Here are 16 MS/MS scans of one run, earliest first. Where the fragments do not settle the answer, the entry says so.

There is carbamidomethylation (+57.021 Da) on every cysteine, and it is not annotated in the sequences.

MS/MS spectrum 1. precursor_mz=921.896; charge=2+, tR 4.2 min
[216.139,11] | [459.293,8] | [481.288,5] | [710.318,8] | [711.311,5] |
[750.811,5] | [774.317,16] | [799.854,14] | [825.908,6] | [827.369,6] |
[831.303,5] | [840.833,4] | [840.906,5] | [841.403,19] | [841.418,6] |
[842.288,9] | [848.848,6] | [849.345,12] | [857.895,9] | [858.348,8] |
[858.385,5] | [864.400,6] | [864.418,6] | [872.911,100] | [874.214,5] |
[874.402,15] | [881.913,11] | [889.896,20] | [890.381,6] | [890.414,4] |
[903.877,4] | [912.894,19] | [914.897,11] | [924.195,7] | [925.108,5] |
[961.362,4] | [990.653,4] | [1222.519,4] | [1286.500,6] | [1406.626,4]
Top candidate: RPM(+15.99)EEDGEEKS(+79.97)PSKK
Estimated probability: 60%
Next best: something else, 40%
What each peak is: 872.911 [p-H3PO4++], 889.896 [p-CH4SO++], 912.894 [p-H2O++], 774.317 [b6], 799.854 [b14-H3PO4++], 849.345 [b14++ M+1], 459.293 [y4], 848.848 [b14++]

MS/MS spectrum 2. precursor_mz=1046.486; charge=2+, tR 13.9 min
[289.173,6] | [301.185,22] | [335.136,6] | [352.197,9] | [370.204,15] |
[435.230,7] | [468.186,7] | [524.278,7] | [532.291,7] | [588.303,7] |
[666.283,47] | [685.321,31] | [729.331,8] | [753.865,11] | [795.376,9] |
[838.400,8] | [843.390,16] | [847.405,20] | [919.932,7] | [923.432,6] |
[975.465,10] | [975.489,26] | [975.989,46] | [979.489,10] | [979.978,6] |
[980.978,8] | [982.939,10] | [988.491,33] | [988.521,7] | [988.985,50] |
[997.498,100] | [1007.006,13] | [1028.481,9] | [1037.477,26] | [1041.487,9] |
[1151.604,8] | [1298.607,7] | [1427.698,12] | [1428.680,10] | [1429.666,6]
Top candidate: RVGEQDSAPTQEKPTS(+79.97)PGK
Estimated probability: 90%
What each peak is: 997.498 [p-H3PO4++], 666.283 [y6], 685.321 [b6], 1037.477 [p-H2O++], 301.185 [y3], 847.405 [b16-H3PO4++], 843.390 [b8], 370.204 [y4-H3PO4], 753.865 [b14-NH3++], 1041.487 [b10], 1151.604 [y11-H3PO4], 1298.607 [b12], 468.186 [y4], 923.432 [y8]

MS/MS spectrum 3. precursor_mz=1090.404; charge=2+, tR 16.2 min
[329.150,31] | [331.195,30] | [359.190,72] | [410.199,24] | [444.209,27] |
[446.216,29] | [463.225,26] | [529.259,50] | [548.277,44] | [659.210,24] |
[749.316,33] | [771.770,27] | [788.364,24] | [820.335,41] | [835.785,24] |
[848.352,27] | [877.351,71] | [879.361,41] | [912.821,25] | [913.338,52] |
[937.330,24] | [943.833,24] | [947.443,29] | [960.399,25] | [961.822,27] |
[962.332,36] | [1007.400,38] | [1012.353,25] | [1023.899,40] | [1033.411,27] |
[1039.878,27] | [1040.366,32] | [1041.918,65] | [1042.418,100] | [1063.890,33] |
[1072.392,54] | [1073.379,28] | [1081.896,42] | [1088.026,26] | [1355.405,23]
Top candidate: TGVTSTSDS(+79.97)EEEGDDQEGEK
Estimated probability: 60%
Next best: TGVTSTS(+79.97)DSEEEGDDQEGEK, 10%; TGVTST(+79.97)SDSEEEGDDQEGEK, 10%; TGVTS(+79.97)TSDSEEEGDDQEGEK, 5%
Same sequence; the site is what is uncertain.
What each peak is for the leading candidate: 359.190 [b4], 877.351 [y8], 529.259 [b6-H2O], 1081.896 [p-NH3++], 820.335 [y7], 962.332 [y17++ M+1], 749.316 [b8], 331.195 [a4], 446.216 [b5], 444.209 [y4-H2O], 961.822 [y17++], 1039.878 [y19++]

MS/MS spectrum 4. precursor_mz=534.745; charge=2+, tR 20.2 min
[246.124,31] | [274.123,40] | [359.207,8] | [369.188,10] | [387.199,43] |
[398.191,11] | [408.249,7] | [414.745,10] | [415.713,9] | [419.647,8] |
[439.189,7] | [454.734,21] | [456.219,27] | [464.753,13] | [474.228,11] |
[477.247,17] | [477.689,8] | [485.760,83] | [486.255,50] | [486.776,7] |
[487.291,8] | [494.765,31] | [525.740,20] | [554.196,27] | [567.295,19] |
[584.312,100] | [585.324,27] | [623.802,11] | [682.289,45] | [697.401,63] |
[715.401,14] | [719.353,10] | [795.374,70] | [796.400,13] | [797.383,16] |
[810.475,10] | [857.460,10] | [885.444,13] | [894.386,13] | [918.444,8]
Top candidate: CLIKS(+79.97)PDR
Estimated probability: 99%
What each peak is: 584.312 [b5-H3PO4], 485.760 [p-H3PO4++], 795.374 [y6], 697.401 [y6-H3PO4], 682.289 [b5], 387.199 [b3], 274.123 [b2], 246.124 [a2], 554.196 [y4], 456.219 [y4-H3PO4], 454.734 [y7++], 525.740 [p-H2O++], 796.400 [b7-H3PO4], 894.386 [b7], 398.191 [y6++], 369.188 [y3-H2O], 810.475 [y7-H3PO4], 359.207 [a3]

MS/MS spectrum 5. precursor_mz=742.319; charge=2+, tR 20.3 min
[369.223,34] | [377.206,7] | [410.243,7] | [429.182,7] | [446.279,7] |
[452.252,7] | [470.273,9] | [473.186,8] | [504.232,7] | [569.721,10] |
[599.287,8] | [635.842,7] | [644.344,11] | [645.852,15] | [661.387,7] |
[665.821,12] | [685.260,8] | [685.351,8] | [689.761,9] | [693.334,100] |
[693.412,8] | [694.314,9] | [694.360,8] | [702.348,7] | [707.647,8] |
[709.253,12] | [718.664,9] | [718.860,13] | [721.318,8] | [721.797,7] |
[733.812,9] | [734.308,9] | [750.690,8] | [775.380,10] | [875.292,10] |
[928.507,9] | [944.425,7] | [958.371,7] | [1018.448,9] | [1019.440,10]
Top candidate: SYKYS(+79.97)PKT(+79.97)PPR
Estimated probability: 40%
Next best: SYKY(+79.97)SPKT(+79.97)PPR, 20%; SY(+79.97)KYSPKT(+79.97)PPR, 10%; SYKY(+79.97)S(+79.97)PKTPPR, 5%; something else, 25%
Same sequence; the site is what is uncertain.
What each peak is for the leading candidate: 693.334 [p-H3PO4++], 369.223 [y3], 709.253 [b5], 775.380 [y6], 734.308 [p-NH3++ M+1], 733.812 [p-NH3++], 504.232 [y8-H3PO4++]

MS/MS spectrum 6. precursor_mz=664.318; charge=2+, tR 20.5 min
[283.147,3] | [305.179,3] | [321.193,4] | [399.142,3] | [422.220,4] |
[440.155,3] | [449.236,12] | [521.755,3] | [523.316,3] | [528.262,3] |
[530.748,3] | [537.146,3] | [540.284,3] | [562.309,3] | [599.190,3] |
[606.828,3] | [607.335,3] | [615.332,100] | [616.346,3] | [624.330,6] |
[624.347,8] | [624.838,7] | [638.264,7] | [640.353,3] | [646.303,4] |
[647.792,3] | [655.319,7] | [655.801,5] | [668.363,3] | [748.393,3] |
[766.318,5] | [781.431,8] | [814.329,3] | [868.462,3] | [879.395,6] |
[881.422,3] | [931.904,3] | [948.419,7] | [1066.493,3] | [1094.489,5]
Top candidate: RGS(+79.97)SLGQISGASK
Estimated probability: 60%
Next best: RGSS(+79.97)LGQISGASK, 40%
Same sequence; the site is what is uncertain.
What each peak is for the leading candidate: 615.332 [p-H3PO4++], 449.236 [y5], 781.431 [b8-H3PO4], 638.264 [b6], 948.419 [b9-H2O], 655.319 [p-H2O++], 879.395 [b8], 766.318 [b7], 1094.489 [b11], 655.801 [p-NH3++], 305.179 [y3], 562.309 [y6], 868.462 [b9-H3PO4], 283.147 [b3-H3PO4], 540.284 [b6-H3PO4], 1066.493 [a11]

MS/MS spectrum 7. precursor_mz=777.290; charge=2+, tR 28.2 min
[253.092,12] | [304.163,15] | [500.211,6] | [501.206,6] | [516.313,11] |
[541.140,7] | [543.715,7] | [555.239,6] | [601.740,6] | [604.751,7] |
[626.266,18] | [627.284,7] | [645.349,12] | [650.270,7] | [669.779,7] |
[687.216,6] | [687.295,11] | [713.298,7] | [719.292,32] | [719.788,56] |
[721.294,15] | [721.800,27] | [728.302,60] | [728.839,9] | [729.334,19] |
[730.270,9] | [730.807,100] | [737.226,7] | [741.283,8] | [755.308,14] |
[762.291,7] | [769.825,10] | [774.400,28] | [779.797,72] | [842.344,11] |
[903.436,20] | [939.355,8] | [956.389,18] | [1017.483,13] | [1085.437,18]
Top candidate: S(+79.97)IGMENSECYQR
Estimated probability: 90%
What each peak is: 728.302 [p-H3PO4++], 626.266 [y4], 956.389 [y7], 1085.437 [y8], 755.308 [y5], 253.092 [a2], 842.344 [y6], 939.355 [y7-NH3], 500.211 [b5-H3PO4]

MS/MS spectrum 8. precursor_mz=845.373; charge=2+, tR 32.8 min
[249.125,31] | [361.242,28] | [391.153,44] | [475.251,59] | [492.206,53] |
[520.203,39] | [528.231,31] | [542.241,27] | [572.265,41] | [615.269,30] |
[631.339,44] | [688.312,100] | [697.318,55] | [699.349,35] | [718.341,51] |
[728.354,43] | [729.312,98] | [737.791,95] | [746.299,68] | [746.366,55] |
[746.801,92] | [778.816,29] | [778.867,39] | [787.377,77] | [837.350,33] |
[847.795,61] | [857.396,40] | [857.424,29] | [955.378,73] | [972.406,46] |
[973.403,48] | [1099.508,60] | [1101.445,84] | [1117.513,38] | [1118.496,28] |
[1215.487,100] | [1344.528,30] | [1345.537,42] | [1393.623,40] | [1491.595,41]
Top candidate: VVFENEQDNSS(+79.97)LTK
Estimated probability: 70%
Next best: VVFENEQDNS(+79.97)SLTK, 15%; VVFENEQDNSSLT(+79.97)K, 10%
Same sequence; the site is what is uncertain.
What each peak is for the leading candidate: 1215.487 [y10], 729.312 [y6], 737.791 [y12-NH3++], 746.801 [y12++ M+1], 1101.445 [y9], 955.378 [y8-NH3], 746.299 [y12++], 475.251 [b4], 697.318 [y12-H3PO4++], 746.366 [y7-H3PO4], 718.341 [b6], 973.403 [y8 M+1], 972.406 [y8], 631.339 [y6-H3PO4], 1345.537 [y11 M+1], 572.265 [b5-NH3], 1491.595 [y12], 1393.623 [y12-H3PO4], 520.203 [int(FENE)], 1117.513 [y10-H3PO4], 615.269 [y5], 1344.528 [y11], 361.242 [y3]

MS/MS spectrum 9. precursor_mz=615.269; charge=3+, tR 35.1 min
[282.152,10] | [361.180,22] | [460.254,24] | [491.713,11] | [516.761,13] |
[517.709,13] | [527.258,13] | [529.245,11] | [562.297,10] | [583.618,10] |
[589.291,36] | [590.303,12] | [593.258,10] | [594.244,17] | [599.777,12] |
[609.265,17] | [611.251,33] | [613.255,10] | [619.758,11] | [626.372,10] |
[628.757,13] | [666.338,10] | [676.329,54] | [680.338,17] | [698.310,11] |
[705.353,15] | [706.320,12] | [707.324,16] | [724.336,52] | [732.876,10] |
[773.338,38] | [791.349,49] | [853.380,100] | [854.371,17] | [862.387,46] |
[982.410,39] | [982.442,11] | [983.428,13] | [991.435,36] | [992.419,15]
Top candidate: RSS(+79.97)LSLEEADSEVEGR
Estimated probability: 40%
Next best: RS(+79.97)SLSLEEADSEVEGR, 35%; RSSLS(+79.97)LEEADSEVEGR, 20%
Same sequence; the site is what is uncertain.
What each peak is for the leading candidate: 853.380 [b7], 676.329 [y6], 724.336 [b6], 791.349 [y7], 862.387 [y8], 982.410 [b8], 773.338 [y7-H2O], 589.291 [y5], 991.435 [y9], 611.251 [b5], 460.254 [y4], 361.180 [y3], 609.265 [p-H2O+++], 706.320 [b6-H2O], 491.713 [b8++]

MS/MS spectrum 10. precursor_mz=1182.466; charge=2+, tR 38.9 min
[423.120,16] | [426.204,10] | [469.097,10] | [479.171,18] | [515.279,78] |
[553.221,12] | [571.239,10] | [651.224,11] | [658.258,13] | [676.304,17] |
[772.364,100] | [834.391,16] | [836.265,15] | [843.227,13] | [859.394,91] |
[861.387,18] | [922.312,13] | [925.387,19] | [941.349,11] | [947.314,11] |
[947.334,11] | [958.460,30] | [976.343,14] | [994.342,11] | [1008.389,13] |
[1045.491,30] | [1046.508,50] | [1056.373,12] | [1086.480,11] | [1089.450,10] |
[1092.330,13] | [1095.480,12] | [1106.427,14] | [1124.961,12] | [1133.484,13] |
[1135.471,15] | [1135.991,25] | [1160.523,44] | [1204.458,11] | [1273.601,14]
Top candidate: FSDEGDSDS(+79.97)ALDSVSPCPSSPK
Estimated probability: 50%
Next best: FSDEGDS(+79.97)DSALDSVSPCPSSPK, 35%
Same sequence; the site is what is uncertain.
What each peak is for the leading candidate: 772.364 [y7], 859.394 [y8], 515.279 [y5], 1160.523 [y11], 1045.491 [y10], 958.460 [y9], 479.171 [b4], 1106.427 [b11-H3PO4], 1273.601 [y12], 922.312 [b9-H3PO4], 1133.484 [p-H3PO4++], 651.224 [b6]

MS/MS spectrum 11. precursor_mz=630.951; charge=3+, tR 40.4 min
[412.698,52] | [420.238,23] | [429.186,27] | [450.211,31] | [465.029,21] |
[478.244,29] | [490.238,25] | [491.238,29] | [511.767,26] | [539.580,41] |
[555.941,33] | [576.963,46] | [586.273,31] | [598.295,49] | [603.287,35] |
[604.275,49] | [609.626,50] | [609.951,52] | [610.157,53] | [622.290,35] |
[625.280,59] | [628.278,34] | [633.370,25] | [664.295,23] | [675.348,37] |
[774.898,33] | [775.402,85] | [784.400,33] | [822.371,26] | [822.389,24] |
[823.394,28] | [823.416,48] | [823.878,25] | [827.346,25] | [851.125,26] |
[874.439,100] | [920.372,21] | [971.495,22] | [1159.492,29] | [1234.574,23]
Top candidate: M(+15.99)PSARPPS(+79.97)PPLSSWER
Estimated probability: 50%
Next best: M(+15.99)PS(+79.97)ARPPSPPLSSWER, 40%
Same sequence; the site is what is uncertain.
What each peak is for the leading candidate: 874.439 [y7], 625.280 [p-NH3+++], 609.626 [p-CH4SO+++], 598.295 [p-H3PO4+++], 823.416 [y15-H3PO4++], 774.898 [y14-H3PO4++], 490.238 [y3], 823.878 [y14++], 822.389 [b8-H3PO4], 664.295 [y5], 971.495 [y8], 920.372 [b8]

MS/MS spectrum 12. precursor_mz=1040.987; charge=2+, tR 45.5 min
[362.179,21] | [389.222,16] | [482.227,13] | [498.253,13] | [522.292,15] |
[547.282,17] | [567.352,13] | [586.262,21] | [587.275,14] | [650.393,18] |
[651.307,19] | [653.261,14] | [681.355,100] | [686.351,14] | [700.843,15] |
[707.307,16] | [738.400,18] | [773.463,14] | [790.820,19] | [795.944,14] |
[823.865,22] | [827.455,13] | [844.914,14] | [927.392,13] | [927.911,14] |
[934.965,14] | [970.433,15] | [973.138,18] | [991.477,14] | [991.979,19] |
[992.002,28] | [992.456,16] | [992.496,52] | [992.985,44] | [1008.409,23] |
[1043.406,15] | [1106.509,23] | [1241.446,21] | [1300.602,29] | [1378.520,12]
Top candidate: NYDPYKPLDIT(+79.97)PPPDQK
Estimated probability: 90%
What each peak is: 681.355 [y6], 992.496 [y9-H3PO4], 1300.602 [y11], 992.002 [p-H3PO4++], 1106.509 [b9], 795.944 [y14-H3PO4++], 653.261 [b5], 844.914 [y14++], 934.965 [y16-H3PO4++], 991.477 [b8]

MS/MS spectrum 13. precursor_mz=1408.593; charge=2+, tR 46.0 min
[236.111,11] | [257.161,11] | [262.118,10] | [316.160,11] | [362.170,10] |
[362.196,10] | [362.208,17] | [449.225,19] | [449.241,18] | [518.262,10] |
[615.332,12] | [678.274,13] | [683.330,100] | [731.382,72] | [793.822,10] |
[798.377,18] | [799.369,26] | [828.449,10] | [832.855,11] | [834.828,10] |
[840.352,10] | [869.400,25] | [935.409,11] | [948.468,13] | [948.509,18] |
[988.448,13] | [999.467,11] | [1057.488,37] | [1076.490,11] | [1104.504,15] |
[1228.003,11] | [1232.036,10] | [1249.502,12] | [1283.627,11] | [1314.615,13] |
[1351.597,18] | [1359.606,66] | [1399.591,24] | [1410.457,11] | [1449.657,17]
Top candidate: VFDVNRPCS(+79.97)PDSTTGSFADSFSSQK
Estimated probability: 90%
What each peak is: 683.330 [y6], 731.382 [b6], 1359.606 [p-H3PO4++], 1057.488 [b9-H3PO4], 869.400 [y8], 1399.591 [p-H2O++], 798.377 [y7], 449.241 [y4], 1449.657 [y14], 362.208 [y3], 988.448 [b8], 257.161 [y2-H2O], 1228.003 [b22++], 362.170 [b3], 828.449 [b7]

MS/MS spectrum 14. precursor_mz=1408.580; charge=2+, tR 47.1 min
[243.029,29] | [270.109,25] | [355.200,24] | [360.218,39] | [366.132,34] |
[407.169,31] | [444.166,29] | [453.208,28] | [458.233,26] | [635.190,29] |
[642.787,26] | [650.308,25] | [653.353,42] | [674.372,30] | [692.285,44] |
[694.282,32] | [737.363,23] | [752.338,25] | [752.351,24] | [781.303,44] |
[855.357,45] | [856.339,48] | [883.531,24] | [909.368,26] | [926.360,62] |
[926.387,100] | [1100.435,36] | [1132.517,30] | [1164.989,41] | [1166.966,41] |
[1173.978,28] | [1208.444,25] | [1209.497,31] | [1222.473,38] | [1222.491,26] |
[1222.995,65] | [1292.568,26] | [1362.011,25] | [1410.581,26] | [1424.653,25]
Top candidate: LATSPSQS(+79.97)ELQQDDFYAYDEDGTR
Estimated probability: 25%
Next best: LATSPSQSELQQDDFY(+79.97)AYDEDGTR, 15%; LATS(+79.97)PSQSELQQDDFYAYDEDGTR, 10%; LATSPS(+79.97)QSELQQDDFYAYDEDGTR, 10%; something else, 40%
Same sequence; the site is what is uncertain.
What each peak is for the leading candidate: 926.387 [y8], 855.357 [y7], 692.285 [y6], 1222.473 [y20++], 1173.978 [y19++], 909.368 [y8-NH3], 355.200 [b4-H2O]

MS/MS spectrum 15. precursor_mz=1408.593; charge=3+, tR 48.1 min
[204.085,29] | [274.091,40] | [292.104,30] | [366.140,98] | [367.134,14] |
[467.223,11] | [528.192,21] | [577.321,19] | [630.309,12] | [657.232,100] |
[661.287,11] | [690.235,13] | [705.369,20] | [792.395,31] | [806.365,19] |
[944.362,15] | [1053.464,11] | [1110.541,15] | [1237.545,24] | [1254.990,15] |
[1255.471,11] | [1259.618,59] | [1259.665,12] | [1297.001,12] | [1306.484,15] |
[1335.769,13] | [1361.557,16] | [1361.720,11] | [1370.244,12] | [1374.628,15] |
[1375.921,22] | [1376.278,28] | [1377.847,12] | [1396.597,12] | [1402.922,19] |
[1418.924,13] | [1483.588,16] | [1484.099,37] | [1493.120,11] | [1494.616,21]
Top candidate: YGTELNQGDMKPPS(+79.97)YDSDEGNETEVQPQQNSQLMWK
Estimated probability: 20%
Next best: YGTELNQGDMKPPSYDS(+79.97)DEGNETEVQPQQNSQLMWK, 20%; YGTELNQGDMKPPSYDSDEGNET(+79.97)EVQPQQNSQLMWK, 15%; something else, 45%
Same sequence; the site is what is uncertain.
What each peak is for the leading candidate: 1259.618 [y10], 792.395 [y6], 1237.545 [b11], 1375.921 [p-H3PO4+++], 705.369 [y5], 1402.922 [p-NH3+++], 806.365 [b7], 577.321 [y4], 630.309 [y10++], 1396.597 [y24-H3PO4++], 661.287 [b6-NH3]

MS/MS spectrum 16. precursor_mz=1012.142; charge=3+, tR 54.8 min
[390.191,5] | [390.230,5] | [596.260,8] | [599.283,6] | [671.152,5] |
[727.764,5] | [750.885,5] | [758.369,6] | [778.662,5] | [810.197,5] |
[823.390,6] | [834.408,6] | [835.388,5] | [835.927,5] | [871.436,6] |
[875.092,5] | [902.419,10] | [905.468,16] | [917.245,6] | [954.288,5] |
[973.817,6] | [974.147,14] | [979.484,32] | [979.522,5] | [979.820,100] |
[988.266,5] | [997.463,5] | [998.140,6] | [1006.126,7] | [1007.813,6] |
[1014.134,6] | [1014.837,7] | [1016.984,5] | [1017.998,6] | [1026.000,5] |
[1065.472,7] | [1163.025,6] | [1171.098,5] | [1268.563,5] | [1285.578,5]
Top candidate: (+42.01)-STVHEILCKLSLEGDHST(+79.97)PPSAYGSVK
Estimated probability: 35%
Next best: (+42.01)-STVHEILCKLSLEGDHS(+79.97)TPPSAYGSVK, 15%; (+42.01)-STVHEILCKLS(+79.97)LEGDHSTPPSAYGSVK, 5%; something else, 45%
Same sequence; the site is what is uncertain.
What each peak is for the leading candidate: 979.820 [p-H3PO4+++ M+1], 979.484 [p-H3PO4+++], 905.468 [y9], 596.260 [b5], 1065.472 [b18++], 1006.126 [p-H2O+++], 1017.998 [y19-H2O++], 390.230 [y4], 1171.098 [y22-H3PO4++]

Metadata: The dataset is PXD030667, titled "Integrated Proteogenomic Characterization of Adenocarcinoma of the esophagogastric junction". This one is from Homo sapiens. Proteogenomic study of adenocarcinoma of the esophagogastric junction (AEG), profiling the proteome and phosphoproteome of tumor tissues and paired normal adjacent tissues from 103 untreated patients. Tumor versus normal differences and proteomic subtypes of tumors were examined. Protease: trypsin. Instrument | autoflex.